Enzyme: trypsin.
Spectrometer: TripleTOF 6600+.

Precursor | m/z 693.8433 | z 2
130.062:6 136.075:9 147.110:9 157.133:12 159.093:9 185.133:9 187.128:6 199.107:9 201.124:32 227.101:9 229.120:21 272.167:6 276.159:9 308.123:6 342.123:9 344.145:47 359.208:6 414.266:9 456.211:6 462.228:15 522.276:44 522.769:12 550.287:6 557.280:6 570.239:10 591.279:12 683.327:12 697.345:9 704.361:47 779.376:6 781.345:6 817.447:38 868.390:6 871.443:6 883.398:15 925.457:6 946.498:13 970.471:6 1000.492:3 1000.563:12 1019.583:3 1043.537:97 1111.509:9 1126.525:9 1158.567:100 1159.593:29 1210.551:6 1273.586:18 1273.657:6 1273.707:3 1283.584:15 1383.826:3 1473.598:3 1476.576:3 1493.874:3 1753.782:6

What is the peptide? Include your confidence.
LDDPELLEWEK 99%

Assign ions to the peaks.
| m/z | ion |
|---|---|
| 147.110 | y1 |
| 276.159 | y2 |
| 462.228 | y3 |
| 591.279 | y4 |
| 704.361 | y5 |
| 817.447 | y6 |
| 946.498 | y7 |
| 1043.537 | y8 |
| 522.276 | y8++ |
| 1158.567 | y9 |
| 1273.586 | y10 |
| 229.120 | b2 |
| 344.145 | b3 |
| 570.239 | b5 |
| 683.327 | b6 |
| 925.457 | b8 |
| 1111.509 | b9 |
| 201.124 | a2 |
| 199.107 | int(PE-CO) |
| 227.101 | int(PE) |
| 159.093 | Imm-W |